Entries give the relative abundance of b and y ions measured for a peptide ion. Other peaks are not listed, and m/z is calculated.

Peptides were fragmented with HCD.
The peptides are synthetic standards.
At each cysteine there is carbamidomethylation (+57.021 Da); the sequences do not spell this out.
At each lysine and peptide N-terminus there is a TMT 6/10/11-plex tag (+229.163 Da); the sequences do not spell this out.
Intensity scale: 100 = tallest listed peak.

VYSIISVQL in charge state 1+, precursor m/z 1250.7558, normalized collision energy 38
260.160	1	y2
329.239	48	b1
492.302	38	b2
579.334	100	b3
692.418	45	b4
805.502	23	b5
892.534	16	b6
991.603	1	b7

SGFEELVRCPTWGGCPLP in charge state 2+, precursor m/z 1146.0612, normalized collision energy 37
116.071	13	y1
317.202	22	b1
326.207	12	y3
374.224	17	b2
521.292	9	b3
650.335	29	b4
654.334	9	b9++
779.377	34	b5
846.424	11	b12++
874.935	19	b13++
892.461	30	b6
903.446	24	b14++
983.461	100	b15++
991.530	27	b7
1031.987	14	b16++
1088.530	33	b17++
1147.631	13	b8

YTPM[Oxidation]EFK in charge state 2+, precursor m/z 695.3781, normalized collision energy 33
376.276	38	y1
393.234	74	b1
448.741	9	y5++
494.281	100	b2
499.265	6	y6++
523.344	37	y2
652.387	15	y3
867.412	7	b5
896.475	32	y5
997.523	12	y6
1014.480	8	b6

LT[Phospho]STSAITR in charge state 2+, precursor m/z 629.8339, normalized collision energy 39
175.119	100	y1
276.167	16	y2
343.254	52	b1
389.251	6	y3
460.288	7	y4
524.268	4	b2
547.320	12	y5
648.367	10	y6
712.348	1	b4
735.400	48	y7
870.417	3	b6
983.501	1	b7

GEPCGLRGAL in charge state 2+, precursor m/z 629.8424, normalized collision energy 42
132.102	17	y1
203.139	8	y2
260.160	2	y3
287.192	26	b1
416.234	100	b2
422.229	2	y8++
500.266	21	b7++
513.287	9	b3
528.777	6	b8++
529.346	4	y5
564.295	8	b9++
586.367	11	y6
673.318	21	b4
730.339	86	b5
746.398	6	y7
843.451	92	y8
972.493	5	y9

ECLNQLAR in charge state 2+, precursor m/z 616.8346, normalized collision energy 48
175.119	100	y1
246.156	15	y2
359.213	44	b1
487.299	6	y4
519.243	92	b2
601.342	5	y5
632.328	29	b3
714.426	4	y6
746.370	35	b4
874.429	18	b5

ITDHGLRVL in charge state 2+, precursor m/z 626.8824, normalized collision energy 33
231.170	1	y2
343.254	11	b1
348.698	1	b4++
377.208	6	b5++
387.271	1	y3
433.750	3	b6++
444.302	3	b2
511.801	23	b7++
557.377	4	y5
559.329	100	b3
561.335	10	b8++
694.436	87	y6
696.388	3	b4
753.409	1	b5
809.463	2	y7
866.493	2	b6
910.510	10	y8

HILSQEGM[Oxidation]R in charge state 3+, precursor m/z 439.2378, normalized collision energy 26
175.119	13	y1
184.118	5	b1++
240.660	24	b2++
297.202	30	b3++
318.642	4	y5++
340.718	17	b4++
362.158	8	y6++
367.229	90	b1
379.176	23	y3
404.748	8	b5++
469.269	4	b6++
480.313	100	b2
508.218	32	y4
593.397	23	b3
636.277	16	y5
680.429	7	b4
723.309	60	y6
836.393	7	y7

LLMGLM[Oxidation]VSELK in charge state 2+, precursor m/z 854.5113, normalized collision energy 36
343.254	92	b1
376.276	78	y1
456.338	100	b2
489.360	47	y2
587.379	53	b3
618.402	21	y3
644.400	47	b4
705.434	56	y4
757.484	52	b5
804.503	33	y5
904.520	15	b6
951.538	4	y6
1003.588	13	b7
1090.620	5	b8
1121.644	7	y8
1219.663	6	b9
1252.684	12	y9